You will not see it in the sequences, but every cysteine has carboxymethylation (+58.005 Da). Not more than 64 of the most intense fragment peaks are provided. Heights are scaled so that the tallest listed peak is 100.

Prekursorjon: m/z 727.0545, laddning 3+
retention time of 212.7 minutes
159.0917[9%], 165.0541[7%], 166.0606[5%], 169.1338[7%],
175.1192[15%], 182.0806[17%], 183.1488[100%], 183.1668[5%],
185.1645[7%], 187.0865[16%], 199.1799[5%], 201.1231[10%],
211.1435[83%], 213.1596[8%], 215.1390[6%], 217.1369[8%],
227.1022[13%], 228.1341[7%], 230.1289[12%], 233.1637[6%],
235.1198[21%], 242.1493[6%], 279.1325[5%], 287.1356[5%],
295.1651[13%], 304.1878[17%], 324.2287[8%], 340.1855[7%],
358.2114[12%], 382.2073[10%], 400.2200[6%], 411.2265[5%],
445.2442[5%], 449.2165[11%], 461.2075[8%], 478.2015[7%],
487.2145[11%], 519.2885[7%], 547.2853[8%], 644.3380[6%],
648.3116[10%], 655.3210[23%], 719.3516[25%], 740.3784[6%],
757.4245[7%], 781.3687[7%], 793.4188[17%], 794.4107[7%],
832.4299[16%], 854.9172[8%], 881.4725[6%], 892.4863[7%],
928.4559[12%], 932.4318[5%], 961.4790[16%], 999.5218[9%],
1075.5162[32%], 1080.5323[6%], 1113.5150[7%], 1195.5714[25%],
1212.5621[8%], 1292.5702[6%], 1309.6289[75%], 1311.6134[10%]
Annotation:
  175.12 y1 +R
  449.22 y3 +IC
  648.31 y5 +AQ
  719.35 y6 +A
  832.43 y7 +I
  961.48 y8 +E
  1075.52 y9 +N
  1212.56 y10 +H
  1309.63 y11 +P
  655.32 y11 2+
  740.38 y13 2+ +GL
  854.92 y16 2+ +SAA
  928.46 y17 2+ +F
  211.14 b2 +IP
  324.23 b3 +I
  757.42 b8
  1195.57 y10-NH3
  793.42 b16-NH3 2+
  183.15 a2
  235.12 int. PH
  242.15 int. QI
  287.14 int. SAAG
  358.21 int. PIF
  445.24 int. PIFS
  478.20 int. PHNE
Shortlist:
1) IPIFSAAGLPHNEIAAQICR | probable, 90%
Modified residues: only the fixed ones
Calculated monoisotopic mass: 2178.1256 Da
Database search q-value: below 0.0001
Measured neutral mass: 2178.142 Da

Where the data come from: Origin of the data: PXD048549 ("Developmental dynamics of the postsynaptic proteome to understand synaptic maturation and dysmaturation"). The study covers Callithrix jacchus and Mus musculus. Conditions of this sample: health: normal; time: adult; extract: postsynaptic density fraction. Protease for the digest: trypsin. Note that the data were acquired on Q Exactive HF-X with HCD fragmentation.